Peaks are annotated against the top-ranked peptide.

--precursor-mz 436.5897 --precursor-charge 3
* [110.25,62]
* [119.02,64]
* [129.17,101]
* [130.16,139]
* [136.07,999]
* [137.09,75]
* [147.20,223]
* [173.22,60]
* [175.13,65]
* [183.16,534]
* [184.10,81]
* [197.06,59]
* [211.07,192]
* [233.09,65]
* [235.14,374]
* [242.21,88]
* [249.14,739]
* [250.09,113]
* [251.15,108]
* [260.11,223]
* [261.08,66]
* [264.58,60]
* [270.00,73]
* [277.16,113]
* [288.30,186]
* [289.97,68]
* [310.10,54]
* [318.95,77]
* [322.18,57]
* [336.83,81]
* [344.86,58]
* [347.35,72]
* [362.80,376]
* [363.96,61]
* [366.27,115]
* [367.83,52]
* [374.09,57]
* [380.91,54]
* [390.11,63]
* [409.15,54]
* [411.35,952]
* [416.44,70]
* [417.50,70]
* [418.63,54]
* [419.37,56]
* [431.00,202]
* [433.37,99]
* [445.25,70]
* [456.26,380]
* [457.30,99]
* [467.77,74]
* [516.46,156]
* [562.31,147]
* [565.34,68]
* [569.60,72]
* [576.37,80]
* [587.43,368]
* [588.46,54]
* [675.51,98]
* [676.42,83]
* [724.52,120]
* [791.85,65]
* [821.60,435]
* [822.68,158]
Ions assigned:
y1 147.20
y2 260.11
y4 456.26
y5 587.43
y6 724.52
y6^2 362.80
y7 821.60
y7^2 411.35
y8^2 467.77
y9^2 516.46
b2 277.16
y1-H2O 129.17
y1-NH3 130.16
a2 249.14
y2-H2O or y6^3 242.21
p-H2O^3 431.00
Imm-H 110.25
Imm-Y 136.07
y4+i 457.30
y5+i 588.46
y7+i 822.68
ID: IYPLPHMPVLK
Estimated probability: 0.99
Modified residues: none | Chemical formula: C64H102N14O13S | Precursor error: +0.1 ppm | Intensity explained: 59% | Bonds covered: 8 of 10 | Protein match: Succinate dehydrogenase iron-sulfur subunit (sdhB, Q84FZ2) | Protein's organism: Methylorubrum extorquens | Precursor neutral mass: 1306.747 Da

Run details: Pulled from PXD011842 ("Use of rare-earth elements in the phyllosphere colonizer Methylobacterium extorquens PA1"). Biological source: Methylorubrum extorquens PA1. Recorded for this sample: strain: PA1; material: bacterial cells; setting: in planta (Arabidopsis thaliana phyllosphere). The protein sample was treated with trypsin for digestion. Instrument: Orbitrap Fusion, HCD. Fragment tolerance: 0.5 m/z.